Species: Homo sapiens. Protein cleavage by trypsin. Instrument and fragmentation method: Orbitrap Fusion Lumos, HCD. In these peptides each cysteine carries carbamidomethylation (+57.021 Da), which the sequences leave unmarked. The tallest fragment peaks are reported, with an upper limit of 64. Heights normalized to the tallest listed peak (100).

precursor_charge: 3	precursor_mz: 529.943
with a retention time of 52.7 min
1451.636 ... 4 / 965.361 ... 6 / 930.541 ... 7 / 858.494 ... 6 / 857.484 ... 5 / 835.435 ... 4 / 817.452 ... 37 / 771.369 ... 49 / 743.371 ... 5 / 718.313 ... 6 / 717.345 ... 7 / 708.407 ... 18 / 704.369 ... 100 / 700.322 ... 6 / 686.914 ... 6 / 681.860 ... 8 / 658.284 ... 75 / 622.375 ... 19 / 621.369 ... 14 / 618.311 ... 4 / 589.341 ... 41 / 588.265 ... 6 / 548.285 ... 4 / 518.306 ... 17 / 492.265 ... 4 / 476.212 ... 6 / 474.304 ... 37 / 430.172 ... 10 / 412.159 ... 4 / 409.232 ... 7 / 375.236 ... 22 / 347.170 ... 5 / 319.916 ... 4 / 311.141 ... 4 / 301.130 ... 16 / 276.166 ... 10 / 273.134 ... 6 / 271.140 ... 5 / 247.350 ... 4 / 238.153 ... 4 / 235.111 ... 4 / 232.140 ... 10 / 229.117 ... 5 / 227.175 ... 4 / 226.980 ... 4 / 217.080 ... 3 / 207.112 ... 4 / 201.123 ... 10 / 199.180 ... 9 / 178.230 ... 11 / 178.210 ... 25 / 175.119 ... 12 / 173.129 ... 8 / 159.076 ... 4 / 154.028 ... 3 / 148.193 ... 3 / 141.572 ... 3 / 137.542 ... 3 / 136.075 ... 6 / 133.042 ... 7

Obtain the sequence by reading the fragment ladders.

Precursor record: m/z 529.943 | charge 3+ | neutral mass 1586.807 Da.

y ladder as read from the C-terminus, with water plus a proton (19.018) as the base:
y1 175.119: +156.101 = R
y2 276.166: +101.047 = T
y 518.306: +242.140 = a gap that may be E + L/I, or K + N (this step gives no order)
y 589.341: +71.035 = A
y 704.369: +115.028 = D
y 817.452: +113.083 = L/I
y 930.541: +113.089 = L/I
Intact peptide (MH+) less the final y ion: 657.27 = a gap, left open

b series | from N-terminus | start H+ (1.007):
b2 301.130: +300.123 = a gap that may be H + Y, or N + W (this step gives no order)
b3 430.172: +129.042 = E
b5 658.284: +228.112 = a gap that may be D + L/I, or E + V, or M + P (this step gives no order)
b6 771.369: +113.085 = L/I

Result: (300.123 Da)E(228.112 Da)LLDA(242.140 Da)TR, incomplete where a mass is shown. I and L are not distinguished.

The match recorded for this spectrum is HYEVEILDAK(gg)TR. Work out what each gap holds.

300.123 Da is HY, whose residues add up to 300.122.
228.112 Da is VE, whose residues add up to 228.111.
242.140 Da is K(gg), whose residues add up to 242.138.
The whole peptide comes to 1586.805 Da, against 1586.807 measured.

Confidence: 99%
Fragment ions: 175.119 y1 | 276.166 y2 | 518.306 y3 | 589.341 y4 | 704.369 y5 | 817.452 y6 | 409.232 y6 2+ | 930.541 y7 | 301.130 b2 | 430.172 b3 | 658.284 b5 | 771.369 b6 | 412.159 b3-H2O | 273.134 a2 | 743.371 a6 | 199.180 int(IL-CO) | 201.123 int(EV-CO) | 227.175 int(IL) | 229.117 int(EV) | 136.075 immonium Y